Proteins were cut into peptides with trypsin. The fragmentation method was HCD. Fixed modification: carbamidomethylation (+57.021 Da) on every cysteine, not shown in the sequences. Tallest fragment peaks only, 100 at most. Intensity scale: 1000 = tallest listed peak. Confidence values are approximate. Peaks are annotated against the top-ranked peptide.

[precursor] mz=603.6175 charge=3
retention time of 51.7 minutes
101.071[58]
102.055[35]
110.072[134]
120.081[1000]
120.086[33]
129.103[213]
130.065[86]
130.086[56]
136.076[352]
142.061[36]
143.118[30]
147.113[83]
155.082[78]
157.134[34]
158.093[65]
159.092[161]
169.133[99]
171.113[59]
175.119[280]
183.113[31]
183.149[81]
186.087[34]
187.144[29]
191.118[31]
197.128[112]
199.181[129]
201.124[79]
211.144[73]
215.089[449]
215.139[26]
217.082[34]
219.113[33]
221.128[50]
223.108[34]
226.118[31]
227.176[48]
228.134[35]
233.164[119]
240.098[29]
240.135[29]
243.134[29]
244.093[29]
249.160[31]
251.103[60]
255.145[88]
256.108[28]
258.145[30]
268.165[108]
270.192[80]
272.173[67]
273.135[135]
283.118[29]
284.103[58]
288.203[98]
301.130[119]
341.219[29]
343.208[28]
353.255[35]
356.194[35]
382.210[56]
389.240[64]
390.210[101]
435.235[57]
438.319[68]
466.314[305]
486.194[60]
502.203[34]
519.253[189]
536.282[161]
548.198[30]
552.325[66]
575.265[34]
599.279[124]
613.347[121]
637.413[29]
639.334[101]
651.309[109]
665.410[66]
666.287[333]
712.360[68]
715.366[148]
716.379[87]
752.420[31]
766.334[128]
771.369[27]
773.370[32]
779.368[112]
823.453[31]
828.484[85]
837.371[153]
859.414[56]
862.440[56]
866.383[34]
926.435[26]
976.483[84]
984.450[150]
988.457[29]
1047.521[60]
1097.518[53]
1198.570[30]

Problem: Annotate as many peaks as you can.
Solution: 175.12 = y1, 390.21 = y3, 519.25 = y4, 666.29 = y5, 779.37 = y6, 926.44 = y7, 301.13 = b2, 502.20 = b4, 158.09 = y1-NH3, 862.44 = y7-CH4SO, 976.48 = y8-CH4SO, 1047.52 = y9-CH4SO, 283.12 = b2-H2O, 284.10 = b2-NH3, 866.38 = b8-NH3, 273.14 = a2, 268.17 = int PVA, 382.21 = int PVAN, 101.07 = Imm-Q, 102.06 = Imm-E, 120.08 = Imm-F, 159.09 = Imm-W

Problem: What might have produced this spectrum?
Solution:
* NWNSPVANFIM(ox)ESQR [very strong, 99%]
Another precursor seems to contribute: NENQLIIFADDTYPR (3+, m/z 603.63): 244.09 = b2, 272.17 = y2, 435.24 = y3, 486.19 = b4, 536.28 = y4, 599.28 = b5, 651.31 = y5, 712.36 = b6, 766.33 = y6, 837.37 = y7